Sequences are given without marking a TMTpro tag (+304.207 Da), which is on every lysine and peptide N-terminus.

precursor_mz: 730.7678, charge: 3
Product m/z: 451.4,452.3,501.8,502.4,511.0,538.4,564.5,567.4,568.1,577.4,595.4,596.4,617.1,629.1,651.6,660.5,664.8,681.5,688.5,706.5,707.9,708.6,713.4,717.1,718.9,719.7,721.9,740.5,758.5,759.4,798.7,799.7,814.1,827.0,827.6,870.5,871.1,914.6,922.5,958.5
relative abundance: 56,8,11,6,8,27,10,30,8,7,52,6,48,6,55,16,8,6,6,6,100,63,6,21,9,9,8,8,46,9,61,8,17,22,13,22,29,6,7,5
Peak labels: 451.4 = y1, 538.4 = y2, 595.4 = y3, 758.5 = y4, 958.5 = y6, 511.0 = b7²⁺, 567.4 = b8²⁺, 617.1 = b9²⁺, 660.5 = b10²⁺, 717.1 = b11²⁺, 798.7 = b12²⁺, 827.0 = b13²⁺, 870.5 = b14²⁺, 740.5 = y4-H2O, 651.6 = b10-H2O²⁺, 707.9 = b11-H2O²⁺, 452.3 = y1 iso1, 596.4 = y3 iso1, 759.4 = y4 iso1
Candidate peptides:
* SSDIISLLVSIYGSK: near certain, 99%
Bonds covered: 8 of 14
Source protein: Anaphase-promoting complex subunit 2 (ANAPC2, Q9UJX6)
Location: 498-512
Stretches of unproven order: S1-L7

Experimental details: The sample was obtained from Homo sapiens. Peptides were generated by digestion with trypsin. Note that the data were acquired on Orbitrap Fusion Lumos with CID fragmentation. Fragment masses are of low resolution, good to about 0.5 m/z.